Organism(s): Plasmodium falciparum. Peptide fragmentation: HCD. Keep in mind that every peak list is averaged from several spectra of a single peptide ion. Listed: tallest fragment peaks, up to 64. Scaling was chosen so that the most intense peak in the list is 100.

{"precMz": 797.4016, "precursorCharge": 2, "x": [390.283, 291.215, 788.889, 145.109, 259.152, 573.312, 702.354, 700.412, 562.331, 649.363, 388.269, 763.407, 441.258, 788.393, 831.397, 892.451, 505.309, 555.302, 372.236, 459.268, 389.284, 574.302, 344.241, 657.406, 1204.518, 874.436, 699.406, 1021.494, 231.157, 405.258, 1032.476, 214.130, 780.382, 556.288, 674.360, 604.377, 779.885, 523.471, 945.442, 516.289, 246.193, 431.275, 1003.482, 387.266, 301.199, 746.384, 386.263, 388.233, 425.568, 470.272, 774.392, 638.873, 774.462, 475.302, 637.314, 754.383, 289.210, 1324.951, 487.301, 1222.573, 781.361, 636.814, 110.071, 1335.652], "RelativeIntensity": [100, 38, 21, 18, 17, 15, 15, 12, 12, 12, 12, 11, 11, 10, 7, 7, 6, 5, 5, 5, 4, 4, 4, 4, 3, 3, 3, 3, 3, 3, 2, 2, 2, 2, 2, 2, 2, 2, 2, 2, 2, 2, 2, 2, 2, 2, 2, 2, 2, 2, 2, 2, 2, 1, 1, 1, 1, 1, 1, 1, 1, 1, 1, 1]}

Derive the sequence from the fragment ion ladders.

With m/z 797.4016 and charge 2+, the precursor has a neutral mass of 1592.789 Da.

y-ion ladder, read starting at the C-terminus, from H2O plus a proton (19.018):
y1 291.215: +272.197 = K(+144.10)
y2 390.283: +99.068 = V
y3 505.309: +115.026 = D
y4 562.331: +57.022 = G
y5 649.363: +87.032 = S
y6 763.407: +114.044 = N
y7 892.451: +129.044 = E
y8 1021.494: +129.043 = E
y10 1222.573: +201.079 = a gap, perhaps N + S
y11 1335.652: +113.079 = L/I
Last y ion to whole peptide (MH+): 258.14 = N with the terminal +144.10

For the b series, read from the N-terminus and start from a proton (1.007):
b1 259.152: +258.145 = N with the terminal +144.10
b2 372.236: +113.084 = L/I
b3 459.268: +87.032 = S
b4 573.312: +114.044 = N
b5 702.354: +129.042 = E
b6 831.397: +129.043 = E
b7 945.442: +114.045 = N
b8 1032.476: +87.034 = S
b10 1204.518: +172.042 = a gap, perhaps D + G
From: last b ion; to: whole peptide (MH+ - H2O); difference: 371.27 = a gap, perhaps K(+144.10) + V

Record: peptide [+144.1021]-NISNEENSGDVK[+144.1021], matched; mass 1592.789 Da, calculated. Caveat: nothing in these steps tells L from I.

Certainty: 0.99
Fragment assignments: 145.109 [tag ion] | 231.157 [a1] | 259.152 [b1] | 291.215 [y1] | 344.241 [a2] | 372.236 [b2] | 390.283 [y2] | 431.275 [a3] | 441.258 [b3-H2O] | 459.268 [b3] | 487.301 [y3-H2O] | 505.309 [y3] | 555.302 [b4-H2O] | 556.288 [b4-NH3] | 562.331 [y4] | 573.312 [b4] | 649.363 [y5] | 674.360 [a5] | 702.354 [b5] | 746.384 [y6-NH3] | 763.407 [y6] | 788.393 [parent-H2O 2+] | 788.889 [parent-NH3 2+] | 831.397 [b6] | 874.436 [y7-H2O] | 892.451 [y7] | 945.442 [b7] | 1003.482 [y8-H2O] | 1021.494 [y8] | 1032.476 [b8] | 1204.518 [b10] | 1222.573 [y10] | 1335.652 [y11]